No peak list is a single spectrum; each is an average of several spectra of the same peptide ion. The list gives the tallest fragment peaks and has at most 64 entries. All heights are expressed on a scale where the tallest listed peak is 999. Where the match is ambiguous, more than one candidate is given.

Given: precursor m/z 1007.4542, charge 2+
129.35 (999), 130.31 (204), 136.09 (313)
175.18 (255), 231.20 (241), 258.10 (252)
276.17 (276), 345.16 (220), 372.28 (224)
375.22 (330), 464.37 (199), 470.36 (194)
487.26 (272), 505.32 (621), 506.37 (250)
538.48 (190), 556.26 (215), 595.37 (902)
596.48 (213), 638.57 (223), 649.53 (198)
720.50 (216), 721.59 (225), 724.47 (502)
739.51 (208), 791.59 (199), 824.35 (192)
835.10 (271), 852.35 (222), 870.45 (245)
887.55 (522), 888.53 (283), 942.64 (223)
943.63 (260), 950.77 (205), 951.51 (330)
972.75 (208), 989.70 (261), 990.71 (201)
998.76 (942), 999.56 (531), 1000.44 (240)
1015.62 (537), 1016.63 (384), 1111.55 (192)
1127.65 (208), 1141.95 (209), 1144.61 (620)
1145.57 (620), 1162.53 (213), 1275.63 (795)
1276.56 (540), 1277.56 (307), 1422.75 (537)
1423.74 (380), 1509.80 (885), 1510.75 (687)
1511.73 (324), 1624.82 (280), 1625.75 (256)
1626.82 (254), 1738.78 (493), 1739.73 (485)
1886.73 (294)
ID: KFNDSFMEQYEGYSRL
ID confidence: firm
PTMs: none | Share of listed intensity explained: 63% | Order not shown by the fragments: S14-L16
Fragment assignments:
129.35 (999) = ?, 130.31 (204) = ?, 136.09 (313) = immonium Y
175.18 (255) = ?, 231.20 (241) = ?, 258.10 (252) = b(2)-H2O
276.17 (276) = b(2), 345.16 (220) = ?, 372.28 (224) = b(3)-H2O
375.22 (330) = y(3), 464.37 (199) = ?, 470.36 (194) = ?
487.26 (272) = b(4)-H2O, 505.32 (621) = b(4), 506.37 (250) = b(4) isotope
538.48 (190) = y(4), 556.26 (215) = ?, 595.37 (902) = y(5)
596.48 (213) = y(5) isotope, 638.57 (223) = y(10)^2+, 649.53 (198) = ?
720.50 (216) = ?, 721.59 (225) = ?, 724.47 (502) = y(6)
739.51 (208) = b(6), 791.59 (199) = ?, 824.35 (192) = ?
835.10 (271) = ?, 852.35 (222) = b(7)-H2O, 870.45 (245) = b(7)
887.55 (522) = y(7), 888.53 (283) = y(7) isotope, 942.64 (223) = ?
943.63 (260) = y(15)^2+, 950.77 (205) = ?, 951.51 (330) = ?
972.75 (208) = ?, 989.70 (261) = ?, 990.71 (201) = ?
998.76 (942) = p-H2O^2+, 999.56 (531) = ?, 1000.44 (240) = ?
1015.62 (537) = y(8), 1016.63 (384) = y(8) isotope, 1111.55 (192) = ?
1127.65 (208) = b(9), 1141.95 (209) = ?, 1144.61 (620) = y(9)
1145.57 (620) = ?, 1162.53 (213) = ?, 1275.63 (795) = y(10)
1276.56 (540) = y(10) isotope, 1277.56 (307) = ?, 1422.75 (537) = y(11)
1423.74 (380) = y(11) isotope, 1509.80 (885) = y(12), 1510.75 (687) = y(12) isotope
1511.73 (324) = ?, 1624.82 (280) = y(13), 1625.75 (256) = y(13) isotope
1626.82 (254) = ?, 1738.78 (493) = y(14), 1739.73 (485) = y(14) isotope
1886.73 (294) = ?

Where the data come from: This sample is of Zea mays origin. Fragmented using HCD. Expect fragment mass errors of up to 0.5 m/z.